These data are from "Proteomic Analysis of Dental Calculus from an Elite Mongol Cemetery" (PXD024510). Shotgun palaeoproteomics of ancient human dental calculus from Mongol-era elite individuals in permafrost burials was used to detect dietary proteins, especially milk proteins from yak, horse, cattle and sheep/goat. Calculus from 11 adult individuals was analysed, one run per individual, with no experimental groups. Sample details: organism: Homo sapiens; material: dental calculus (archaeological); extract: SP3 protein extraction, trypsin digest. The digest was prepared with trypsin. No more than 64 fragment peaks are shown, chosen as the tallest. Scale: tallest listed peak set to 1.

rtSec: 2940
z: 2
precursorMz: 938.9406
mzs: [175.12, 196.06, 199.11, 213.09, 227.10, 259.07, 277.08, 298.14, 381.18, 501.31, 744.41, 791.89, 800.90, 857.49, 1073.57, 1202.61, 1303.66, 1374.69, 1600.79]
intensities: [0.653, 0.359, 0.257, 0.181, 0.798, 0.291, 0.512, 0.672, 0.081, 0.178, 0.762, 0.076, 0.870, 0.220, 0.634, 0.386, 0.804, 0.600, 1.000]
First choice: EM(ox)PEATESEIGWQVVR (prob. 99%)
Mods: oxidation on M2
Elemental formula: C80H125N21O29S
Calculated monoisotopic mass: 1875.8673 Da
Explained intensity: 95%
Bonds covered: 9 of 15
Residues the ladder does not order: E1-M2, P3-E4, S8-E9, G11-W12, Q13-V15
Peak identities: 175.12 -> y1; 501.31 -> y4; 744.41 -> y6; 857.49 -> y7; 1073.57 -> y9; 1202.61 -> y10; 1303.66 -> y11; 1374.69 -> y12; 1600.79 -> y14; 800.90 -> y14++; 277.08 -> b2; 791.89 -> y14-H2O++; 213.09 -> b2-CH4SO; 259.07 -> b2-H2O; 199.11 -> internal-PE-CO; 227.10 -> internal-PE; 298.14 -> internal-PEA